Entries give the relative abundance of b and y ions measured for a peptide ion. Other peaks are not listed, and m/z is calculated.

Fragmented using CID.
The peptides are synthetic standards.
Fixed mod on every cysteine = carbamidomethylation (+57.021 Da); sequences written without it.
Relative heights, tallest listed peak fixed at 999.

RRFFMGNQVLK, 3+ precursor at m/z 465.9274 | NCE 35
```text
[147.113,104] <y1>
[157.108,109] <b2^2>
[180.136,24] <y3^2>
[230.643,10] <b3^2>
[244.166,17] <y4^2>
[260.197,112] <y2>
[301.187,12] <y5^2>
[304.177,29] <b4^2>
[313.210,15] <b2>
[329.698,17] <y6^2>
[359.265,77] <y3>
[369.697,48] <b5^2>
[395.218,19] <y7^2>
[398.208,46] <b6^2>
[455.229,211] <b7^2>
[460.278,128] <b3>
[487.324,22] <y4>
[519.259,720] <b8^2>
[542.286,27] <y9^2>
[568.793,999] <b9^2>
[601.367,34] <y5>
[607.346,18] <b4>
[620.337,18] <y10^2>
[625.335,919] <b10^2>
[658.388,57] <y6>
[738.387,4] <b5>
[789.429,11] <y7>
[795.408,6] <b6>
[909.451,2] <b7>
[1037.510,5] <b8>
[1083.566,1] <y9>
[1136.578,6] <b9>
```

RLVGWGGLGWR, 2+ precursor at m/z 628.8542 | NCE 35
```text
[175.119,4] <y1>
[270.192,79] <b2>
[294.666,6] <y5^2>
[323.177,8] <y6^2>
[335.195,19] <b6^2>
[361.198,63] <y2>
[369.261,261] <b3>
[416.217,42] <y7^2>
[418.220,134] <y3>
[420.248,14] <b8^2>
[426.282,148] <b4>
[448.759,22] <b9^2>
[494.262,152] <y9^2>
[531.304,85] <y4>
[541.798,83] <b10^2>
[588.325,154] <y5>
[612.362,343] <b5>
[645.347,235] <y6>
[669.383,178] <b6>
[726.405,318] <b7>
[831.426,227] <y7>
[839.489,703] <b8>
[888.448,670] <y8>
[896.510,999] <b9>
[987.516,842] <y9>
[1082.589,741] <b10>
[1100.600,948] <y10>
```

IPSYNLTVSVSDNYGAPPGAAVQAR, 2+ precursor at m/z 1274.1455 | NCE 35
```text
[374.215,9] <y3>
[461.239,3] <b4>
[473.283,18] <y4>
[544.320,22] <y5>
[575.282,64] <b5>
[579.307,2] <y12^2>
[615.357,12] <y6>
[672.379,36] <y7>
[688.366,36] <b6>
[693.842,6] <y14^2>
[737.358,1] <y15^2>
[769.432,47] <y8>
[789.414,10] <b7>
[830.408,1] <y17^2>
[866.484,999] <y9>
[888.483,74] <b8>
[930.466,4] <y19^2>
[937.521,51] <y10>
[975.515,10] <b9>
[987.008,1] <y20^2>
[994.543,137] <y11>
[1074.583,48] <b10>
[1125.561,9] <y22^2>
[1157.606,64] <y12>
[1161.615,29] <b11>
[1169.077,5] <y23^2>
[1276.642,2] <b12>
[1386.676,47] <y14>
[1390.685,19] <b13>
[1473.708,177] <y15>
[1553.748,21] <b14>
[1572.776,32] <y16>
[1610.770,20] <b15>
[1659.808,195] <y17>
[1681.807,211] <b16>
[1758.877,35] <y18>
[1778.859,4] <b17>
[1859.925,47] <y19>
[1973.009,19] <y20>
```

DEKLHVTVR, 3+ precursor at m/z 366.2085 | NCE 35
```text
[175.119,88] <y1>
[187.090,5] <b3^2>
[188.121,4] <y3^2>
[237.655,198] <y4^2>
[243.632,2] <b4^2>
[245.077,166] <b2>
[274.187,166] <y2>
[306.185,209] <y5^2>
[361.695,1] <b6^2>
[362.727,1] <y6^2>
[373.172,12] <b3>
[375.235,999] <y3>
[412.219,48] <b7^2>
[426.774,752] <y7^2>
[461.753,22] <b8^2>
[474.303,705] <y4>
[486.256,45] <b4>
[491.296,146] <y8^2>
[611.362,72] <y5>
[623.315,292] <b5>
[722.383,3] <b6>
[724.446,28] <y6>
[823.431,1] <b7>
[852.541,1] <y7>
```

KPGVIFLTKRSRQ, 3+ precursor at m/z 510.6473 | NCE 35
```text
[147.076,2] <y1>
[152.092,1] <y2^2>
[226.155,14] <b2>
[248.168,4] <b5^2>
[273.659,2] <y4^2>
[283.176,1] <b3>
[303.178,1] <y2>
[337.706,4] <y5^2>
[378.244,1] <b7^2>
[382.245,7] <b4>
[388.230,5] <y6^2>
[390.210,5] <y3>
[428.768,3] <b8^2>
[444.772,7] <y7^2>
[495.329,9] <b5>
[518.307,16] <y8^2>
[546.311,2] <y4>
[570.866,6] <b10^2>
[574.849,67] <y9^2>
[614.382,3] <b11^2>
[624.383,45] <y10^2>
[642.397,5] <b6>
[652.893,139] <y11^2>
[674.406,3] <y5>
[701.420,999] <y12^2>
[755.481,2] <b7>
[775.453,2] <y6>
[856.529,2] <b8>
[984.624,1] <b9>
[1035.606,1] <y8>
[1140.725,1] <b10>
[1227.757,1] <b11>
```

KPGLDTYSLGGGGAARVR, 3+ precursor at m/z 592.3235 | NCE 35
```text
[175.119,5] <y1>
[215.648,1] <y3^2>
[226.155,20] <b2>
[251.166,1] <y4^2>
[256.147,1] <b5^2>
[274.187,3] <y2>
[283.176,1] <b3>
[286.685,2] <y5^2>
[306.671,1] <b6^2>
[343.706,4] <y7^2>
[372.217,5] <y8^2>
[388.203,1] <b7^2>
[396.261,9] <b4>
[400.728,14] <y9^2>
[430.288,2] <y3>
[431.719,1] <b8^2>
[457.270,8] <y10^2>
[488.261,1] <b9^2>
[500.786,31] <y11^2>
[501.326,31] <y4>
[511.287,22] <b5>
[516.772,1] <b10^2>
[545.282,1] <b11^2>
[572.363,7] <y5>
[573.793,5] <b12^2>
[582.318,19] <y12^2>
[602.304,1] <b13^2>
[612.335,7] <b6>
[629.384,5] <y6>
[632.841,127] <y13^2>
[637.822,3] <b14^2>
[686.406,3] <y7>
[690.355,85] <y14^2>
[743.427,7] <y8>
[746.897,54] <y15^2>
[751.392,15] <b16^2>
[775.398,404] <b7>
[775.408,404] <y16^2>
[800.449,26] <y9>
[800.926,26] <b17^2>
[823.934,999] <y17^2>
[862.430,8] <b8>
[913.533,1] <y10>
[975.515,6] <b9>
[1000.565,2] <y11>
[1032.536,2] <b10>
[1089.557,1] <b11>
[1146.579,2] <b12>
[1163.628,1] <y12>
[1203.600,1] <b13>
[1345.675,1] <b15>
[1492.787,1] <y15>
```

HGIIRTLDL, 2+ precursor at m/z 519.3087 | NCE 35
```text
[195.088,196] <b2>
[211.132,2] <b4^2>
[247.129,24] <y2>
[289.182,14] <b5^2>
[308.172,141] <b3>
[309.184,18] <y5^2>
[339.706,26] <b6^2>
[360.213,15] <y3>
[396.248,154] <b7^2>
[421.256,44] <b4>
[422.269,13] <y7^2>
[453.761,999] <b8^2>
[461.261,6] <y4>
[577.357,28] <b5>
[617.362,102] <y5>
[678.405,13] <b6>
[730.446,354] <y6>
[791.489,30] <b7>
[843.530,241] <y7>
[900.551,536] <y8>
[906.516,19] <b8>
```

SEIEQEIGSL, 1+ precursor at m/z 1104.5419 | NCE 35
```text
[330.166,19] <b3>
[389.239,11] <y4>
[459.209,61] <b4>
[518.282,29] <y5>
[587.267,93] <b5>
[646.341,77] <y6>
[716.310,606] <b6>
[775.383,68] <y7>
[829.394,929] <b7>
[886.415,424] <b8>
[888.467,65] <y8>
[973.447,999] <b9>
[1017.510,1] <y9>
```

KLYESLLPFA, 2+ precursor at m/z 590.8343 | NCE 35
```text
[237.123,54] <y2>
[242.186,5] <b2>
[311.166,1] <b5^2>
[334.176,780] <y3>
[405.250,10] <b3>
[424.250,6] <b7^2>
[447.260,118] <y4>
[472.776,88] <b8^2>
[534.292,34] <b4>
[546.310,164] <b9^2>
[560.344,16] <y5>
[621.324,16] <b5>
[647.376,27] <y6>
[734.408,106] <b6>
[776.419,14] <y7>
[847.492,999] <b7>
[939.482,7] <y8>
[944.545,14] <b8>
[1091.614,7] <b9>
```

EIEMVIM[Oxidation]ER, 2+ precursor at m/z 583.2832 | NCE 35
```text
[175.119,26] <y1>
[243.134,50] <b2>
[282.644,1] <y4^2>
[304.162,92] <y2>
[332.178,8] <y5^2>
[372.177,42] <b3>
[397.699,29] <y6^2>
[451.197,437] <y3>
[462.220,128] <y7^2>
[503.217,42] <b4>
[518.762,47] <y8^2>
[564.281,999] <y4>
[602.285,156] <b5>
[663.349,387] <y5>
[715.370,75] <b6>
[794.390,185] <y6>
[862.405,37] <b7>
[923.432,211] <y7>
[991.448,37] <b8>
[1036.517,3] <y8>
```

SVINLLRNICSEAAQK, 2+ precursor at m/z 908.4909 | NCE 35
```text
[275.171,54] <y2>
[300.192,3] <b3>
[346.208,178] <y3>
[414.235,51] <b4>
[417.246,366] <y4>
[455.777,27] <b8^2>
[510.743,87] <y9^2>
[512.319,66] <b9^2>
[527.319,133] <b5>
[546.288,128] <y5>
[592.334,102] <b10^2>
[633.320,384] <y6>
[635.850,90] <b11^2>
[640.403,47] <b6>
[645.335,46] <y11^2>
[700.372,111] <b12^2>
[701.877,80] <y12^2>
[735.890,184] <b13^2>
[758.899,65] <y13^2>
[771.409,134] <b14^2>
[793.351,432] <y7>
[796.504,385] <b7>
[815.441,327] <y14^2>
[835.438,103] <b15^2>
[910.547,32] <b8>
[1020.478,246] <y9>
[1023.631,958] <b9>
[1176.579,258] <y10>
[1183.662,686] <b10>
[1270.694,247] <b11>
[1289.663,131] <y11>
[1399.736,881] <b12>
[1402.747,50] <y12>
[1470.773,606] <b13>
[1516.790,63] <y13>
[1541.810,999] <b14>
[1629.874,16] <y14>
[1669.869,299] <b15>
```